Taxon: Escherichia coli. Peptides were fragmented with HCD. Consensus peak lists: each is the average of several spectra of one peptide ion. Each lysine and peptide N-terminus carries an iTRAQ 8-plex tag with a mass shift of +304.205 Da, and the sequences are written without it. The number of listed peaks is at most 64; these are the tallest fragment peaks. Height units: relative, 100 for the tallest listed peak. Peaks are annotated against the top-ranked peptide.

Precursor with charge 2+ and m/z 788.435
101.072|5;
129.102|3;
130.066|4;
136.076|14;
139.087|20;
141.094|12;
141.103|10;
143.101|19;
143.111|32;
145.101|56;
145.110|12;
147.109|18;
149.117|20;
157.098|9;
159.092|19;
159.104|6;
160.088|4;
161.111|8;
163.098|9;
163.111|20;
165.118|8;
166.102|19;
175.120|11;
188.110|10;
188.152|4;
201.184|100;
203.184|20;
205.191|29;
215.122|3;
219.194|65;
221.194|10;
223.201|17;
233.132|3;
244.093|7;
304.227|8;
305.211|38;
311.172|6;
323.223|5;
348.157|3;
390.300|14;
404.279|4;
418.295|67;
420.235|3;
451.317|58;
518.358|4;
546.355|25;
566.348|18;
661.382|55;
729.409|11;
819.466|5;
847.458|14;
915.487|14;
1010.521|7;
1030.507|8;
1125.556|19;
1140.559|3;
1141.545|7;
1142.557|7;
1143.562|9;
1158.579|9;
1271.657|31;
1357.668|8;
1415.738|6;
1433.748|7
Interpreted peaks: {"y1": 451.317, "y2": 566.348, "y3": 729.409, "y4": 915.487, "y5": 1030.507, "y6": 1158.579, "b1": 418.295, "b2": 546.355, "b3": 661.382, "b4": 847.458, "b5": 1010.521, "b6": 1125.556, "y6-H2O": 1140.559, "y6-NH3": 1141.545, "a1": 390.300, "a2": 518.358, "a4": 819.466, "imm(Q)": 101.072, "imm(Y)": 136.076, "imm(W)": 159.092, "cleaved tag": 305.211, "y6-NH3 M+1": 1142.557, "y6-NH3 M+2": 1143.562}
Putative peptide: IQDWYDK (prob. 99%)
Modified residues: only the fixed ones; Molecular formula: C59[13C]14H110N16[15N]2O20; Matched intensity: 40%